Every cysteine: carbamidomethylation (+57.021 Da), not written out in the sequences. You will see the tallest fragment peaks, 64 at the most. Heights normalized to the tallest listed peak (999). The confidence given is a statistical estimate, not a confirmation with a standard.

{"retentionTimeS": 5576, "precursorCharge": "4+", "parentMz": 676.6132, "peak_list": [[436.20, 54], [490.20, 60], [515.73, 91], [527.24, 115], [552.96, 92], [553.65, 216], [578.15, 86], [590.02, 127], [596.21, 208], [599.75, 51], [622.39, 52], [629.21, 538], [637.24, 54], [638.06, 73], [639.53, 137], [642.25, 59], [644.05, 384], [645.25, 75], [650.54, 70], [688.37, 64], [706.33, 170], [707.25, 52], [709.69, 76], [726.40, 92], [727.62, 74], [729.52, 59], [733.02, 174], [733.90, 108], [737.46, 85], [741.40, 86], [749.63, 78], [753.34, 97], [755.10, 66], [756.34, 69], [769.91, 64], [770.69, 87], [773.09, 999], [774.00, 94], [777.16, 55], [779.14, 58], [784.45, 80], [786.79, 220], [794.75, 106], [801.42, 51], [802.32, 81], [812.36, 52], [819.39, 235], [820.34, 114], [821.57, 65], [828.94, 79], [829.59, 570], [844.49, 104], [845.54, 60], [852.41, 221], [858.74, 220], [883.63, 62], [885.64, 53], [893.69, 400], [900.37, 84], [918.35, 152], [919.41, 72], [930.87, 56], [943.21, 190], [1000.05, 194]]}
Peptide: DFNLPKHPEVGVPNLQVIKACQSL
Confidence: 99%
Modified residues: only the fixed ones | Chemical formula: C121H195N33O35S | Calculated monoisotopic mass: 2702.4214 Da | Cleavages seen: 7 of 23
Peak assignments:
- 773.09: b14++
- 829.59: b15++
- 629.21: b17+++
- 893.69: b16++
- 819.39: y7
- 852.41: b7
- 596.21: b16+++
- 943.21: b17++
- 706.33: y6
- 918.35: y8
- 820.34: y7 13C
- 578.15: y5
- 900.37: y8-H2O
- 802.32: y7-NH3
- 919.41: y8 13C
- 688.37: y6-H2O
- 707.25: y6 13C
- 801.42: y7-H2O

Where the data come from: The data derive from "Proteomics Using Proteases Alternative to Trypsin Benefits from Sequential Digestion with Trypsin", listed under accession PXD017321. The biological material was derived from Schizosaccharomyces pombe OY26. Sample details: strain: oy26; material: whole cell lysate; extract: in-gel digest with AspN. For digestion, Asp-N was used. Peptides were fragmented with CID and the spectra were recorded on LTQ Orbitrap Elite. The fragment scans are low resolution (about ±0.5 m/z).